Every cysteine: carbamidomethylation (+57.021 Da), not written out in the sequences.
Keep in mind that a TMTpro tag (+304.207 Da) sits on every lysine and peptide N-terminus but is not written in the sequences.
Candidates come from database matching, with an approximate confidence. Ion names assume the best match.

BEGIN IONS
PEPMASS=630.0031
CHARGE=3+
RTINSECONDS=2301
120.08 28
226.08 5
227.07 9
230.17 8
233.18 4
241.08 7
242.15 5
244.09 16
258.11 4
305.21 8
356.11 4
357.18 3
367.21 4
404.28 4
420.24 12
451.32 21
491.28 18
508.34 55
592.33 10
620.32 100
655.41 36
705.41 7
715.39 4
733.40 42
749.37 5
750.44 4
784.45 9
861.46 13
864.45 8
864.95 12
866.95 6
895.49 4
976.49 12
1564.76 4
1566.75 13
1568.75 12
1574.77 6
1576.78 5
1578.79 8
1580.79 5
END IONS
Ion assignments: 451.32 y1; 508.34 y2; 655.41 y3; 784.45 y4; 420.24 b1; 491.28 b2; 620.32 b3; 733.40 b4; 861.46 b5; 976.49 b6; 895.49 y5-NH3; 715.39 b4-H2O; 592.33 a3; 705.41 a4; 242.15 LQ internal; 244.09 QD internal; 258.11 QE internal; 357.18 LQD internal; 120.08 imm F; 305.21 tag ion
Top hit: DAELQDQEFGK
Certainty: 99%
Also possible: -
Modified residues: only the fixed ones; Molecular formula: C70[13C]14H132N16[15N]4O28; Monoisotopic mass: 1886.9871 Da; Mass error: +0.2 ppm; Share of listed intensity explained: 76%; Bond coverage: 10 of 10; Protein: 182 kDa tankyrase-1-binding protein (TNKS1BP1, Q9C0C2); Residues the ladder does not order: none

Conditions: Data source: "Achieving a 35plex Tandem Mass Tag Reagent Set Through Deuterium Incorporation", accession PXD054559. Sampled organism(s): Homo sapiens. Sample conditions: material: cells. Peptides were generated by digestion with trypsin. Precursor fragmentation: HCD.